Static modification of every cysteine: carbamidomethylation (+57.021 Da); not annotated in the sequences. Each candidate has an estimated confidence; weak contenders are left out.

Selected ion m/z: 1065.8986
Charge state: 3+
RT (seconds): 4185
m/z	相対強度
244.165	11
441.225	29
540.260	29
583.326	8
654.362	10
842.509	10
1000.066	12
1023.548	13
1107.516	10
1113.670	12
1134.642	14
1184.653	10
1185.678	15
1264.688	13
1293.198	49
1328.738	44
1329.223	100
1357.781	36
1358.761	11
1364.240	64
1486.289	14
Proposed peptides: {"AGPGWAAGCTGVIRPASQTPFSALAIAVLAER": "high, 90%"}
Calculated monoisotopic mass: 3194.6659 Da | Backbone bonds with an ion: 8 of 31 | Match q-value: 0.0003 | Observed mass: 3194.674 Da | Order taken from the database: A1-W5, T10-T19, P20-F21, S22-L24, A25-R32
Labelled peaks:
b6	540.26
y8	842.51
y11	1113.67
y23++	1184.65
y24++	1264.69
y25++	1293.20
y26++	1328.74
y13	1357.78
y27++	1364.24

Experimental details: Peptides were produced with trypsin as the protease. The mass spectrometer used was Q Exactive HF, with HCD as the fragmentation method.